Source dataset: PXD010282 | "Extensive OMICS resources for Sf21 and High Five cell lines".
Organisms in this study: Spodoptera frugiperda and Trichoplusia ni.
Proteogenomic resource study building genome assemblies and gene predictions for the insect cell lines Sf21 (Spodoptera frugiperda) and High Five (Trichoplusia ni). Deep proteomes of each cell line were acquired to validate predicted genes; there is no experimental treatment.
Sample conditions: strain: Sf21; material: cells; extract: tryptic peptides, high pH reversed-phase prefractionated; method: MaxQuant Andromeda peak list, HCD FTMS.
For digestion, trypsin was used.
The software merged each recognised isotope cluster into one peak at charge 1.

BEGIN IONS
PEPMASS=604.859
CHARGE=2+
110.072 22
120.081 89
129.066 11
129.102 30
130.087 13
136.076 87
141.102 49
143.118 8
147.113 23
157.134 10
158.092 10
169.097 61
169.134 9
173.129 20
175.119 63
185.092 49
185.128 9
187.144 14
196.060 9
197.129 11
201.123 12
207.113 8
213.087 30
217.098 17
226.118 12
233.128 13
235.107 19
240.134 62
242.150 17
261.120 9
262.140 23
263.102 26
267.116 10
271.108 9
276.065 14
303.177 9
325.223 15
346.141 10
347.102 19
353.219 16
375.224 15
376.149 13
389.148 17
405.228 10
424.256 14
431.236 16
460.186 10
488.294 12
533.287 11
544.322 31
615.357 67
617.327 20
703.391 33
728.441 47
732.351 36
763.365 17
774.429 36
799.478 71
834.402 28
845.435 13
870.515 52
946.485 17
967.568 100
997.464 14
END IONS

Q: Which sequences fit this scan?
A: GALPAALALQQR
Conf.: confident, 99%
Other possibilities: none

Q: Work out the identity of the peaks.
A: 175.119 is y1; 303.177 is y2; 431.236 is y3; 544.322 is y4; 615.357 is y5; 728.441 is y6; 799.478 is y7; 870.515 is y8; 967.568 is y9; 129.066 is b2; 242.150 is b3; 158.092 is y1-NH3; 240.134 is int. PAA; 353.219 is int. ALPA; 424.256 is int. PAALA

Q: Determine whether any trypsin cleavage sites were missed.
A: None were missed.

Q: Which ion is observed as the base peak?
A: m/z 967.568: y9, the last 9 residues (PAALALQQR), charge 1+.

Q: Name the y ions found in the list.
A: y1, y2, y3, y4, y5, y6, y7, y8 and y9.

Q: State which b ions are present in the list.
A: b2 and b3.